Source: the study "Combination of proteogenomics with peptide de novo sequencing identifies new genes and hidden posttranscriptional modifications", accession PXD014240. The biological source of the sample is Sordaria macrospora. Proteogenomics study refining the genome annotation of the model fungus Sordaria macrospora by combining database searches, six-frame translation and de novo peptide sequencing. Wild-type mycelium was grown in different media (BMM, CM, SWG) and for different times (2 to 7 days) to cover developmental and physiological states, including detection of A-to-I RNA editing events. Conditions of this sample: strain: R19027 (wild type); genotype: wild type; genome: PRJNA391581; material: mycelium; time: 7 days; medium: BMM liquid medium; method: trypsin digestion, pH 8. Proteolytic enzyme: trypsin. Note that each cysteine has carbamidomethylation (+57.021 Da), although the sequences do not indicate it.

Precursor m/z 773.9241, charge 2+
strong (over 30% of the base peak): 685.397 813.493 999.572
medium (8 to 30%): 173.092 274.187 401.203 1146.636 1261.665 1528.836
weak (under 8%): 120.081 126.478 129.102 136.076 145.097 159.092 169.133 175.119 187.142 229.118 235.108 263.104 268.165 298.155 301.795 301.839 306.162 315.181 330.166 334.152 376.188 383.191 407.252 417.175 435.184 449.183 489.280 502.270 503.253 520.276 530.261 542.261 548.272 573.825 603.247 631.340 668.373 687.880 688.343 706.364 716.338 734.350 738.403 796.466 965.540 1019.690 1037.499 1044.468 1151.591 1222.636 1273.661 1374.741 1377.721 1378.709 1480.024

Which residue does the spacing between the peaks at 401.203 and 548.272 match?
A gap of 147.069 fits phenylalanine (F), residue mass 147.068.

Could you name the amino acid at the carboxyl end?
Arginine, i.e. R.

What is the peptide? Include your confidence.
ATIDFWKPVSNIR
Estimated confidence: 99%

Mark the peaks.
- 120.081: imm F
- 145.097: a2+
- 159.092: imm W
- 173.092: b2+
- 175.119: y1+
- 229.118: int. ID
- 235.108: int. DF-CO
- 263.104: int. DF
- 268.165: b3-H2O+
- 315.181: int. WK
- 330.166: int. TID
- 376.188: int. IDF
- 383.191: b4-H2O+
- 401.203: b4+
- 407.252: y7++
- 449.183: int. DFW
- 489.280: y4+
- 520.276: a5+
- 530.261: b5-H2O+
- 548.272: b5+
- 573.825: y9++
- 631.340: y10++
- 668.373: y6-NH3+
- 685.397: y6+
- 687.880: y11++
- 716.338: b6-H2O+
- 734.350: b6+
- 738.403: y12++
- 796.466: y7-NH3+
- 813.493: y7+
- 999.572: y8+
- 1146.636: y9+
- 1261.665: y10+
- 1374.741: y11+

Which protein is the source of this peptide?
Transketolase (SMACR_04018, A0A8S8ZPE7), residues 663 to 675.

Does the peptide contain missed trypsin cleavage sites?
There are none.

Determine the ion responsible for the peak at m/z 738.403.
Peak at m/z 738.403, assigned y12++: the last 12 residues (TIDFWKPVSNIR), charge 2+.